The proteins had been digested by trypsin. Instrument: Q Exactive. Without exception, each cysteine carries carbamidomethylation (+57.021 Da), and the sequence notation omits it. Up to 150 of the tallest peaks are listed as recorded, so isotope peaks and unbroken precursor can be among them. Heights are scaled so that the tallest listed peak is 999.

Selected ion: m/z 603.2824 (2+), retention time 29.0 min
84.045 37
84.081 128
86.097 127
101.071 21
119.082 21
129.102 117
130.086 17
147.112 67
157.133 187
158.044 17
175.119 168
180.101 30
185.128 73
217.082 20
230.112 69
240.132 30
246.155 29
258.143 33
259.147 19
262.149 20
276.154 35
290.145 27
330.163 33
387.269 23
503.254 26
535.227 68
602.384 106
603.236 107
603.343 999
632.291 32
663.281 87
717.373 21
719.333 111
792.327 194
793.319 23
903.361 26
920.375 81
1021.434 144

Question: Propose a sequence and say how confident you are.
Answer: AITQEQCEAR (99%)

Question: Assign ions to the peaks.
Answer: 84.045 (imm E-18); 86.097 (imm L/I); 101.071 (imm Q); 157.133 (a2); 175.119 (y1); 185.128 (b2); 230.112 (TQ internal); 246.155 (y2); 535.227 (y4); 663.281 (y5); 792.327 (y6); 903.361 (y7-17); 1021.434 (y8)

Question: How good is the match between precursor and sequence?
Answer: The calculated m/z is 603.2826, so the error is -0.3 ppm.

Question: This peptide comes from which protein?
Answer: Lysosomal alpha-glucosidase (GAA, F7AD90, Macaca mulatta), residues 97 to 106 (other genes whose proteins hold it: 1).